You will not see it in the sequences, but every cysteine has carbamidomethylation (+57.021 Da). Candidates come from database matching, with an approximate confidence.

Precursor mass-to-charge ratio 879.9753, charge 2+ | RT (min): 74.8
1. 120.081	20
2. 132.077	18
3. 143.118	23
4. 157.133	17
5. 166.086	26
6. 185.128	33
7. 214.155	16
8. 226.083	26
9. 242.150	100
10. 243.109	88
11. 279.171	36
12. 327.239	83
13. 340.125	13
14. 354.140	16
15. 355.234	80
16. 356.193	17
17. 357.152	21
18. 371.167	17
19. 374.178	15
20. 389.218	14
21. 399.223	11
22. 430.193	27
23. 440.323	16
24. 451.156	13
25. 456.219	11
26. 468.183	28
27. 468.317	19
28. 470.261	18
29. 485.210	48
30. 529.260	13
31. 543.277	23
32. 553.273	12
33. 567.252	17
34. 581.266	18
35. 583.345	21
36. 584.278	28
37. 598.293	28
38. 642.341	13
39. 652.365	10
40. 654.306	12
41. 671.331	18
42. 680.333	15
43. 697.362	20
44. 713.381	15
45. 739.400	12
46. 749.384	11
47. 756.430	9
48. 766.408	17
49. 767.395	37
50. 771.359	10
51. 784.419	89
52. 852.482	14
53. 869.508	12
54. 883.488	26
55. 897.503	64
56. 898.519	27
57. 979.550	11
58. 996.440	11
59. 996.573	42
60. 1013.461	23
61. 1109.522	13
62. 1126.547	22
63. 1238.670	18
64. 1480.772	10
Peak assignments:
* 166.086 = y1
* 279.171 = y2
* 185.128 = b2
* 242.150 = b3
* 355.234 = b4
* 468.317 = b5
* 583.345 = b6
* 784.419 = b8
* 897.503 = b9
* 996.573 = b10
* 1238.670 = b12
* 1480.772 = b14
* 389.218 = y3-H2O
* 652.365 = b7-H2O
* 766.408 = b8-H2O
* 767.395 = b8-NH3
* 979.550 = b10-NH3
* 157.133 = a2
* 214.155 = a3
* 327.239 = a4
* 440.323 = a5
* 869.508 = a9
* 243.109 = internal-NQ
* 356.193 = internal-NQL
* 357.152 = internal-NQN
* 371.167 = internal-QNQ
* 399.223 = internal-GILD
* 430.193 = internal-LDSN
* 456.219 = internal-VNQN
* 485.210 = internal-NQNQ
* 120.081 = imm F
Best hit: IAGILDSNIVNQNQLF
Match confidence: firm
Modified residues: none; Calculated monoisotopic mass: 1757.9312 Da; Precursor error: +2.8 ppm; Bonds covered: 11 of 15; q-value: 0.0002; Residues the ladder does not order: I1-A2, S7-N8, N11-Q12, N13-Q14

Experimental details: Enzymatic digestion was performed using trypsin. The data come from Orbitrap Exploris 480.